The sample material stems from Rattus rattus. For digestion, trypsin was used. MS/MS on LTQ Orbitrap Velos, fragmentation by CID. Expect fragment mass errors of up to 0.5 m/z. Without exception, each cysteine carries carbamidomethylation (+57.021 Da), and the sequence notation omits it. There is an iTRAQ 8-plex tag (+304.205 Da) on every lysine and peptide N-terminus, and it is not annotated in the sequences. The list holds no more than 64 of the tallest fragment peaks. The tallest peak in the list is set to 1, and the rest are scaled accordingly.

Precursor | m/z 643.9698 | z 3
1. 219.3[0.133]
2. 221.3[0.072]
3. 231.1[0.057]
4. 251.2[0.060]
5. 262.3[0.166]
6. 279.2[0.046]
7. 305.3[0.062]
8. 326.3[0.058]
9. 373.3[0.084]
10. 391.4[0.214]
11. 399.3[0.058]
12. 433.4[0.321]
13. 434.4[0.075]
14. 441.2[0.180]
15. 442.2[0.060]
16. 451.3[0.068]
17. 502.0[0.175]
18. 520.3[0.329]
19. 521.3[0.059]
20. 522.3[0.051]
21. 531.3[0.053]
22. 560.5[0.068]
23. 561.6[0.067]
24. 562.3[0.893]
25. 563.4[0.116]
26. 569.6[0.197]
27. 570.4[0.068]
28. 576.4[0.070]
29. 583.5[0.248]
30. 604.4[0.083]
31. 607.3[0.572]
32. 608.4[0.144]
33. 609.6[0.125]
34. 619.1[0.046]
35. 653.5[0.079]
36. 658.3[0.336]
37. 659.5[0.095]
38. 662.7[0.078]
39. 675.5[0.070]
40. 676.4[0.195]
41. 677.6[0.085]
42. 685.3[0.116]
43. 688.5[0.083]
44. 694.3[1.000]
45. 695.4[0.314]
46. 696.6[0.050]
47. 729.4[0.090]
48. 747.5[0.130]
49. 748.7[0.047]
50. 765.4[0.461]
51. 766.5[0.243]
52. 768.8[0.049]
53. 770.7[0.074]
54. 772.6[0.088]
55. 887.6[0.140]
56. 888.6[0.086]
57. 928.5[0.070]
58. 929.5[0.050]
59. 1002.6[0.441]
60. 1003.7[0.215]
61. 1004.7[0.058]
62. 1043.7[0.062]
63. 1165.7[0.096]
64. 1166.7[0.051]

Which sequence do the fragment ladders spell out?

Precursor m/z = 643.9698, charge = 3+, neutral mass = 1928.888 Da.

With water plus a proton (19.018) as the starting point, the y ladder from the C-terminus reads:
y2 262.3: +243.3 = perhaps D + Q, or E + N, or G + W, or R + S (order unknown)
y3 391.4: +129.1 = E
y4 520.3: +128.9 = E
y5 607.3: +87.0 = S
y6 694.3: +87.0 = S
y7 765.4: +71.1 = A
y8 928.5: +163.1 = Y
Delta mass, final y ion to intact peptide (MH+): 1001.4 = a gap, not read here

Series: b; read from: N-terminus; start: a proton (1.007):
b1 433.4: +432.4 = Q with the terminal +304.21
b2 562.3: +128.9 = E
b4 772.6: +210.3 = perhaps L/I + P (order unknown)
b5 887.6: +115.0 = D
b6 1002.6: +115.0 = D
b7 1165.7: +163.1 = Y

From these steps alone: QE[210.3]DDYASSEE[243.3].

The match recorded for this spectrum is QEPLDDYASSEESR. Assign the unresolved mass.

PL weighs 210.137, for the gap of 210.3.
SR weighs 243.133, for the gap of 243.3.
Whole peptide: calculated 1928.891 Da, measured 1928.888.

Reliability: 0.99
Explained peaks: 262.3 (y2); 373.3 (y3-H2O); 391.4 (y3); 433.4 (b1); 434.4 (b1+i); 502.0 (b6(2+)); 520.3 (y4); 521.3 (y4+i); 562.3 (b2); 563.4 (b2+i); 583.5 (b7(2+)); 607.3 (y5); 608.4 (y5+i); 619.1 (b8(2+)); 653.5 (b9-H2O(2+)); 694.3 (y6); 695.4 (y6+i); 765.4 (y7); 766.5 (y7+i); 770.7 (b11(2+)); 772.6 (b4); 887.6 (b5); 888.6 (b5+i); 928.5 (y8); 929.5 (y8+i); 1002.6 (b6); 1003.7 (b6+i); 1165.7 (b7); 1166.7 (b7+i)